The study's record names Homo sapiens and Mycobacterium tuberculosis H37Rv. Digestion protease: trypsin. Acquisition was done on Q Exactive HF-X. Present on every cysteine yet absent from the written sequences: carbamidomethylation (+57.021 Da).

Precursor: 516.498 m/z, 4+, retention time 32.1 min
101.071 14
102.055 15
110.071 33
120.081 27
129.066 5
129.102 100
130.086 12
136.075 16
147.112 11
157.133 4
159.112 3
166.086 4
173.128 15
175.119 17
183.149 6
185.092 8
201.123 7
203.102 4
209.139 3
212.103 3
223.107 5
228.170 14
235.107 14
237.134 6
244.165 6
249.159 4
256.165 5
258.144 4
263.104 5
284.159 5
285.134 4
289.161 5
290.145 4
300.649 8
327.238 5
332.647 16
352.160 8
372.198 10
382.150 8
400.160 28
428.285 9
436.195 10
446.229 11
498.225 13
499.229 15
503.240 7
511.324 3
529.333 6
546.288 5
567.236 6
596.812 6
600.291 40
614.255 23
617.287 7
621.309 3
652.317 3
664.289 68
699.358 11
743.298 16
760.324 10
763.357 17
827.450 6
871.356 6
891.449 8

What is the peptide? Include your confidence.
{"DFHVDEQTTVKVPMM(+15.99)NR": "90%", "DFHVDEQTTVKVPM(+15.99)MNR": "10%"}

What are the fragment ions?
664.289,y5
600.291,y5-CH4SO
110.071,imm(H)
400.160,b3
120.081,imm(F)
614.255,b5
175.119,y1
763.357,y6
332.647,y5^2
743.298,b6
173.128,TV-CO internal
499.229,b4
102.055,imm(E)
228.170,VK internal
101.071,imm(Q)
235.107,a2
699.358,y6-CH4SO
446.229,y7^2
436.195,y3
372.198,y3-CH4SO
428.285,TVKV internal
891.449,y7
352.160,HVD internal
185.092,TT-H2O internal
300.649,y5-CH4SO^2
382.150,b3-H2O
201.123,TV internal
503.240,y4-CH4SO
596.812,y10^2
871.356,b7
567.236,y4
237.134,HV internal
827.450,y7-CH4SO
327.238,VKV internal
263.104,b2
546.288,y9^2
289.161,y2
285.134,FH internal
203.102,TT internal
209.139,HV-CO internal

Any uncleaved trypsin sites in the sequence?
1, namely after K11.